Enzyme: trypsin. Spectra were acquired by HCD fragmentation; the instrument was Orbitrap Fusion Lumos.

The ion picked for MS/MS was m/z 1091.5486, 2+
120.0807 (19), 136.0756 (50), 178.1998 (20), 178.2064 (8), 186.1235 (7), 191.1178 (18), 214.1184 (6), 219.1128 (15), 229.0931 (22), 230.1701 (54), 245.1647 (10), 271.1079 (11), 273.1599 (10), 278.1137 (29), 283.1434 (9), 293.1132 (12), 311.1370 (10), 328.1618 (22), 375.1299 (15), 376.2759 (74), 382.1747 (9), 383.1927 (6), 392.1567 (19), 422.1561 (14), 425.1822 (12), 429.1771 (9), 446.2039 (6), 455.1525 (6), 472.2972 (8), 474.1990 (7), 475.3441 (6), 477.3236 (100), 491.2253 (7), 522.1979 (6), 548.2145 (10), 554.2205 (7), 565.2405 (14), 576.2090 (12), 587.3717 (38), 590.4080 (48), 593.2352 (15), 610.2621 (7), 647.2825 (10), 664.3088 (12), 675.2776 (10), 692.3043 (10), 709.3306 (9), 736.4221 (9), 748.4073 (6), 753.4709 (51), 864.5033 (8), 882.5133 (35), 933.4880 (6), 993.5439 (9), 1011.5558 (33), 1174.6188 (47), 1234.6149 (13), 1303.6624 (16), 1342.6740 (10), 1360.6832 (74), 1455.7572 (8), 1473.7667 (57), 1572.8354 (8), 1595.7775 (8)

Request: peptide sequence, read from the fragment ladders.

The precursor is at m/z 1091.5486, its charge is 2+, and its neutral mass is 2181.083 Da.

y series (read from the C-terminus; start 19.018, water plus a proton):
y1 376.2759: +357.2581 = K(+229.16)
y2 477.3236: +101.0477 = T
y3 590.4080: +113.0844 = L/I
y4 753.4709: +163.0629 = Y
y5 882.5133: +129.0424 = E
y6 1011.5558: +129.0425 = E
y7 1174.6188: +163.0630 = Y
y8 1303.6624: +129.0436 = E
y9 1360.6832: +57.0208 = G
y10 1473.7667: +113.0835 = L/I
y11 1572.8354: +99.0687 = V
From the final y ion to the full peptide (MH+): 609.25 = a stretch of undetermined residues

Starting from a proton (1.007), the b series reads from the N-terminus:
b2 219.1128: +218.1055 = perhaps A + F (order unknown)
b3 382.1747: +163.0619 = Y
b5 610.2621: +228.0874 = perhaps M + P, or N + N (order unknown)
b6 709.3306: +99.0685 = V

These steps get as far as (218.1055 Da)Y(228.0874 Da)VLGEYEEYLTK[TMT6plex], leaving the gaps open. Each L may be isoleucine.

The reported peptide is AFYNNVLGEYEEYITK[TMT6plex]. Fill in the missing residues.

AF weighs 218.106, for the gap of 218.1055.
NN weighs 228.086, for the gap of 228.0874.
Calculated mass 2181.083 Da; observed 2181.083 Da.

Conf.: 99%
Assignments: y1 (376.2759), y2 (477.3236), y3 (590.4080), y4 (753.4709), y5 (882.5133), y6 (1011.5558), y7 (1174.6188), y8 (1303.6624), y9 (1360.6832), y10 (1473.7667), y11 (1572.8354), b2 (219.1128), b3 (382.1747), b5 (610.2621), b6 (709.3306), y5-18 (864.5033), y6-18 (993.5439), y9-18 (1342.6740), y10-18 (1455.7572), b5-17 (593.2352), b6-17 (692.3043), a2 (191.1178), internal NV-28 (186.1235), internal NV (214.1184), internal NN (229.0931), internal YN (278.1137), internal FY-28 (283.1434), internal EY (293.1132), internal FY (311.1370), internal NNV (328.1618), internal YNN (392.1567), internal EYE (422.1561), internal FYN (425.1822), internal YNNV (491.2253), imm. F (120.0807), imm. Y (136.0756), intact tag (230.1701)